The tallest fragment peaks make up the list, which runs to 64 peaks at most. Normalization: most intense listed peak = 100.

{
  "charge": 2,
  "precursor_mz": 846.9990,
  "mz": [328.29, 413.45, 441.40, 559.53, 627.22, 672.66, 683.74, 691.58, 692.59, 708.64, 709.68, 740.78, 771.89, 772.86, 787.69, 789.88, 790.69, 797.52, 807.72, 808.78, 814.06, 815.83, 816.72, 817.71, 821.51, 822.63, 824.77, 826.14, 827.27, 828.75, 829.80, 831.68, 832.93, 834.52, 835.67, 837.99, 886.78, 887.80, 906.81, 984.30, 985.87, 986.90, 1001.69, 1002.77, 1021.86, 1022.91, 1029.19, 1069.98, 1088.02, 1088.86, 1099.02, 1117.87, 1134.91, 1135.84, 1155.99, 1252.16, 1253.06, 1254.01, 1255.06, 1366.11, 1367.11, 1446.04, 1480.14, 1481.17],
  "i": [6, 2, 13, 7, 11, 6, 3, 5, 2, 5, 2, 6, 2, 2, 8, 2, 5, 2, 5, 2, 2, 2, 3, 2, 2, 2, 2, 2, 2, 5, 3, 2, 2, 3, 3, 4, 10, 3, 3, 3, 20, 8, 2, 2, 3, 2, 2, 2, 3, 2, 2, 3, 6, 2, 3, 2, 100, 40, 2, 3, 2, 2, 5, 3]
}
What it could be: {"NVNLPGIVVDLPTITK": "secure, 99%"}
Elemental formula: C77H133N19O23
Monoisotopic mass: 1691.9822 Da
Mass error: +0.8 ppm
Bond coverage: 11 of 15
Source protein: Pyruvate kinase (SELMODRAFT_180610, D8SKP8)
Residues: 178-193
Species: Selaginella moellendorffii
Measured neutral mass: 1691.983 Da
Order taken from the database: N1-V2, P12-I14, T15-K16
What each peak is: 559.53 [y5], 672.66 [y6], 787.69 [y7], 886.78 [y8], 985.87 [y9], 1099.02 [y10], 1155.99 [y11], 1253.06 [y12], 627.22 [y12++], 1366.11 [y13], 683.74 [y13++], 1480.14 [y14], 740.78 [y14++], 328.29 [b3], 441.40 [b4], 708.64 [b7], 807.72 [b8], 906.81 [b9], 1021.86 [b10], 1134.91 [b11], 1446.04 [b14], 691.58 [b7-NH3], 790.69 [b8-NH3], 1117.87 [b11-NH3], 692.59 [b7-NH3 iso1], 709.68 [b7 iso1], 808.78 [b8 iso1], 887.80 [y8 iso1], 986.90 [y9 iso1], 1022.91 [b10 iso1], 1135.84 [b11 iso1], 1254.01 [y12 iso1], 1367.11 [y13 iso1], 1481.17 [y14 iso1]

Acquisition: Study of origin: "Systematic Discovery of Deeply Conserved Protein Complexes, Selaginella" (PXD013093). Species sampled: Selaginella moellendorffii. The enzyme used for digestion was trypsin. For these measurements the instrument was Orbitrap Fusion Lumos. Expect fragment mass errors of up to 0.5 m/z.